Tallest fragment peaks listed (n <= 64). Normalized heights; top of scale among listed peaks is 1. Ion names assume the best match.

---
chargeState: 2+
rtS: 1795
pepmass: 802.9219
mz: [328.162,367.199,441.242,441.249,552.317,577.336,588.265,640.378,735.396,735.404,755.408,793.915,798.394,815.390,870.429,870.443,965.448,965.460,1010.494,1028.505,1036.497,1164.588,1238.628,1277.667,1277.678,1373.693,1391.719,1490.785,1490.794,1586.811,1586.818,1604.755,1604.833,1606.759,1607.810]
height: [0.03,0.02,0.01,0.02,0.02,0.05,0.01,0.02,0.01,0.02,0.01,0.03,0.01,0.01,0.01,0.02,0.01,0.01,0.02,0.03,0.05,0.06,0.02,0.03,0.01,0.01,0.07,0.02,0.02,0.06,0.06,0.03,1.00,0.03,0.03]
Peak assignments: {"367.20": "y(3) +YGK", "577.34": "y(5) +PL", "735.40": "y(7) +GT", "965.46": "y(9) +DD", "1036.50": "y(10) +A", "1164.59": "y(11) +K", "1277.68": "y(12) +L", "1391.72": "y(13) +N", "1490.79": "y(14) +V", "328.16": "b(3) +NVN", "441.24": "b(4) +L", "640.38": "b(6) +KA", "755.41": "b(7) +D", "870.43": "b(8) +D", "1028.51": "b(10) +GT", "1238.63": "b(12) +PL", "1373.69": "y(13)-H2O", "552.32": "b(5)-NH3", "1010.49": "b(10)-H2O", "793.92": "parent-H2O 2+", "1604.83": "parent"}
Candidates, best first:
#1 NVNLKADDGTPLYGK: 99%
Modified residues: none | Chemical formula: C70H113N19O24 | Theoretical neutral mass: 1603.8206 Da | Mass error: +5.4 ppm | Matched intensity: 82% | Bond coverage: 10 of 14 | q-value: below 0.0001 | From protein: S9 family peptidase (D1632_05005, A0A3M7LE73) | Species: Chryseobacterium nematophagum | Stretches of unproven order: G9-T10, P11-L12, Y13-K15

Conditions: Source organism: Chryseobacterium nematophagum. Sample details: material: culture supernatant (secreted proteins); time: overnight culture; extract: TCA precipitation. Enzymatic digestion was performed using trypsin. The experiment used timsTOF HT as its mass spectrometer.